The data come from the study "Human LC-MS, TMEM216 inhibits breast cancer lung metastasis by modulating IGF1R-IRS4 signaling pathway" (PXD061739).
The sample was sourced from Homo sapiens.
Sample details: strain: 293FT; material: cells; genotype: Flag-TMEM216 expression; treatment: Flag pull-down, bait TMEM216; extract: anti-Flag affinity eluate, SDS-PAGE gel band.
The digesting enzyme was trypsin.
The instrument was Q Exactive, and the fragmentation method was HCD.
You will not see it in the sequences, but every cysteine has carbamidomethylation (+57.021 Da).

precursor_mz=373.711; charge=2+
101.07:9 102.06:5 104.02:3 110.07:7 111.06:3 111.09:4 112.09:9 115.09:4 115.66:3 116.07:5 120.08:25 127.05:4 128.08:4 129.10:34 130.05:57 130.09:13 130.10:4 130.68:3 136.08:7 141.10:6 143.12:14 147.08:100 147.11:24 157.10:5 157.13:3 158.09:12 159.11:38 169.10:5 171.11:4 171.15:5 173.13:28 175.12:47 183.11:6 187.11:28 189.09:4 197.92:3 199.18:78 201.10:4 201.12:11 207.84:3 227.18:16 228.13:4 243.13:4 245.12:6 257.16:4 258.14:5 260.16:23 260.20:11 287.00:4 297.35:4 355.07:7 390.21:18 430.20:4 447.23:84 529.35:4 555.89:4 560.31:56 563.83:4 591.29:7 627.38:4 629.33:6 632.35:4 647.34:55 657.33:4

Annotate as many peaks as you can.
y5 (447.23), y6 (560.31), y7 (647.34), y1 (175.12), a2 (159.11), b2 (187.11), y4 (390.21), y1-NH3 (158.09), imm. R-NH3 (112.09), y2-NH3 (245.12), y7-H2O (629.33), internal SLG (258.14), b2-H2O (169.10), y5-NH3 (430.20), internal LGG (228.13)

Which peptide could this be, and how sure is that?
#1 VSLGGASR (prob. 98%)

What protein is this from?
Ubiquitin-protein ligase E3C (UBE3C, Q15386), residues 14 to 21.

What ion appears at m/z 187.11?
The ion at m/z 187.11 is b2, corresponding to the first 2 residues (VS), charge 1+.